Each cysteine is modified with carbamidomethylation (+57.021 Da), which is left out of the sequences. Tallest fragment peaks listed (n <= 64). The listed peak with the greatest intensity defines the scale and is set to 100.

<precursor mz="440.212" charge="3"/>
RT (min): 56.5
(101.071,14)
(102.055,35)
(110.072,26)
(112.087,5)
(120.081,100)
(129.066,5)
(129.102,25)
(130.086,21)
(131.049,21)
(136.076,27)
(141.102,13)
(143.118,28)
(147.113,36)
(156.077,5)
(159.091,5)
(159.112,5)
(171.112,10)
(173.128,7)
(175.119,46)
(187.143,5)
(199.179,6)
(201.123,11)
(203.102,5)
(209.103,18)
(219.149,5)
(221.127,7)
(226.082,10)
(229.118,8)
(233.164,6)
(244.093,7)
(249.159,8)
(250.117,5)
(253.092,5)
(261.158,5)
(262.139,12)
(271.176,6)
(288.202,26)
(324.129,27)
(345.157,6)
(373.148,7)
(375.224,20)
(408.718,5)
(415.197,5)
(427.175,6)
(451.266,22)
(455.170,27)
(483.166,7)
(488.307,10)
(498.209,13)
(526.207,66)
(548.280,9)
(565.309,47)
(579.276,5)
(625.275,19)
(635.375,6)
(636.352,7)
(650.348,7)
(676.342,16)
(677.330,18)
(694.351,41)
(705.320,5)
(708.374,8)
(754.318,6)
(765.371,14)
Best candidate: AHDMAVENYLR
Match confidence: very high
PTMs: none
Molecular formula: C56H87N17O18S
Matched intensity: 57%
Bond coverage: 9 of 10
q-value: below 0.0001
What each peak is:
ion	m/z
y1	175.119
y2	288.202
y3	451.266
y4	565.309
y5	694.351
b2	209.103
b3	324.129
b4	455.170
b5	526.207
b6	625.275
b7	754.318
y2-NH3	271.176
y4-NH3	548.280
y5-H2O	676.342
y5-NH3	677.330
a4	427.175
a5	498.209
int(AV-CO)	143.118
int(AV)	171.112
int(VE-CO)	201.123
int(EN-H2O)	226.082
int(VE)	229.118
int(EN)	244.093
int(HD)	253.092
E immonium	102.055
H immonium	110.072
R-NH3 immonium	112.087
Y immonium	136.076

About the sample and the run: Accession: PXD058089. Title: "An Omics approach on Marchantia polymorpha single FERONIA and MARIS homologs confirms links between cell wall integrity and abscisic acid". The biological material was derived from Marchantia polymorpha. Sample details: run type: fraction series; material: thallus with rhizoids; pooled conditions: Tak-1, Tak-2, Mpfer-1, Mpmri-1; extract: strong cation exchange fractionation; fraction: SCX fraction 8. The digestion used trypsin. Fragmentation by HCD; spectra measured on Q Exactive Plus.